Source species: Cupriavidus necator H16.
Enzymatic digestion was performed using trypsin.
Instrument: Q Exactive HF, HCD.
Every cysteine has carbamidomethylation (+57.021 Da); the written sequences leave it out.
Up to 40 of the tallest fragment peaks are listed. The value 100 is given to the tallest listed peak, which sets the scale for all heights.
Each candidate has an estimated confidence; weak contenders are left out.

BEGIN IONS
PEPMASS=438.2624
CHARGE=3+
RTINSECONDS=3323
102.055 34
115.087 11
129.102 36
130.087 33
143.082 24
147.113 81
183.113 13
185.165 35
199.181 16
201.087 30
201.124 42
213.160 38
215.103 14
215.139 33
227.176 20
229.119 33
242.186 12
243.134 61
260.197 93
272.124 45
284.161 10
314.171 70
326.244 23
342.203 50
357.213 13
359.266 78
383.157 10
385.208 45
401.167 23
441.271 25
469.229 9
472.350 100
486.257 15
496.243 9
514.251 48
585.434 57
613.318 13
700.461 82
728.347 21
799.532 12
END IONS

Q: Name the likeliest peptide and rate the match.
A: LEAAEVDLLVLK
P(correct): 99%

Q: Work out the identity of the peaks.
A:
- imm. E, 102.055
- internal AA-CO, 115.087
- y1-H2O, 129.102
- y1-NH3, 130.087
- internal AA, 143.082
- y1, 147.113
- internal LV-CO, 185.165
- internal LL-CO, 199.181
- internal EA, 201.087
- internal EV-CO, 201.124
- internal LV, 213.160
- internal VD, 215.103
- a2, 215.139
- internal LL, 227.176
- internal EV, 229.119
- y2-H2O, 242.186
- b2, 243.134
- y2, 260.197
- internal EAA, 272.124
- b3, 314.171
- internal LLV, 326.244
- internal DLL, 342.203
- a4, 357.213
- y3, 359.266
- b4, 385.208
- internal EAAE, 401.167
- internal VDLL, 441.271
- y4, 472.350
- a5, 486.257
- b5-H2O, 496.243
- b5, 514.251
- y5, 585.434
- b6, 613.318
- y6, 700.461
- b7, 728.347
- y7, 799.532